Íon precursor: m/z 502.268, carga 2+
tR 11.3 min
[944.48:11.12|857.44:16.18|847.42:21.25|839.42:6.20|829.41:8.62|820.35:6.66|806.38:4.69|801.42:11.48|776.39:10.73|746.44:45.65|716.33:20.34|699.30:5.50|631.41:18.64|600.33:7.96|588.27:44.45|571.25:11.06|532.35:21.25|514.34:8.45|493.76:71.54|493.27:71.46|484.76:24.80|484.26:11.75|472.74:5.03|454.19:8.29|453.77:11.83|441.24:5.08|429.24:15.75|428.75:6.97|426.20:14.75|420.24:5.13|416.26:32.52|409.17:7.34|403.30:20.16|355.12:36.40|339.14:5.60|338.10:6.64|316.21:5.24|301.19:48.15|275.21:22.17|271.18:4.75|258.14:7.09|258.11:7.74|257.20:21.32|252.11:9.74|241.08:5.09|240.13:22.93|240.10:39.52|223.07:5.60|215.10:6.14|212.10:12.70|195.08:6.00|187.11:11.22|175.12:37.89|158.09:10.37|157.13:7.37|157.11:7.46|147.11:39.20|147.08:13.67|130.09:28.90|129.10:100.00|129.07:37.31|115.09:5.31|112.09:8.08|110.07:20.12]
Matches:
- RAASSDQLR (confidence 99%)
Mods: none
Formula: C39H70N16O15
Calculated monoisotopic mass: 1002.5207 Da
Intensity explained: 26%
Source protein: Tight junction protein 2 (TJP2, Q9UDY2)
Protein positions: 975-983
Peak labels: {"imm R-17": 112.09, "y1-18": 157.11, "y1-17": 158.09, "y1": 175.12, "y2-17": 271.18, "y3": 416.26, "parent-17^2": 493.76, "b6-17": 571.25, "b6": 588.27, "b7-17": 699.30, "b7": 716.33, "y7": 776.39, "a8": 801.42, "b8": 829.41, "y8": 847.42}

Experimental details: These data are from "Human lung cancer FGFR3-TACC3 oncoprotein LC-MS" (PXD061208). Sample origin: Homo sapiens. Conditions of this sample: strain: A549; material: cell lysate immunoprecipitate; genotype: FGFR3 overexpression; extract: anti-FLAG immunoprecipitation. For digestion, trypsin was used. The mass spectrometer used was Orbitrap Exploris 480, with HCD as the fragmentation method.